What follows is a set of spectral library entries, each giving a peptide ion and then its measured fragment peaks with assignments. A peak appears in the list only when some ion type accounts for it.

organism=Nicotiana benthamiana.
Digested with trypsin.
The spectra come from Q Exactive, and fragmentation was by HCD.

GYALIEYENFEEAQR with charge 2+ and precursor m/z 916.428
175.118 0.13 [y1]
185.128 0.05 [internal-AL]
193.096 0.15 [a2]
199.180 0.09 [internal-LI-CO]
221.092 0.34 [b2]
227.175 0.04 [internal-LI]
235.107 0.04 [internal-YA]
243.134 0.06 [internal-IE]
292.129 1.00 [b3]
298.212 0.03 [internal-ALI]
303.174 0.09 [y2]
374.212 0.14 [y3]
377.219 0.18 [a4]
405.213 0.40 [b4]
490.303 0.06 [a5]
503.257 0.14 [y4]
518.298 0.06 [b5]
632.300 0.14 [y5]
647.341 0.04 [b6]
779.366 0.15 [y6]
893.413 0.27 [y7]
1022.450 0.35 [y8]
1185.516 0.67 [y9]
1296.537 0.14 [y10-H2O]
1314.560 0.98 [y10]
1410.628 0.04 [y11-NH3]
1427.643 0.51 [y11]
1540.722 0.08 [y12]
Estimated probability: 99%

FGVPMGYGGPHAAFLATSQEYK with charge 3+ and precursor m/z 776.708
177.102 0.07 [a2]
197.127 0.06 [internal-VP]
201.105 0.19 [internal-PM-CO]
205.097 0.50 [b2]
229.099 0.09 [internal-PM]
278.113 0.06 [internal-GYG]
286.119 0.06 [internal-PMG]
304.164 0.09 [b3]
310.175 0.16 [y2]
439.219 0.06 [y3]
654.308 0.10 [y5]
675.654 0.20 [y19^3]
755.353 0.13 [y6]
788.894 0.10 [y15^2]
826.393 0.21 [y7]
870.422 0.08 [y16^2]
898.933 0.48 [y17^2]
964.452 0.29 [y18^2]
1003.980 0.06 [y19-H2O^2]
1004.473 0.12 [y19-NH3^2]
1012.979 1.00 [y19^2]
1086.537 0.19 [y9]
1157.579 0.18 [y10]
1228.623 0.12 [y11]
1462.723 0.05 [y13]
Estimated probability: 99%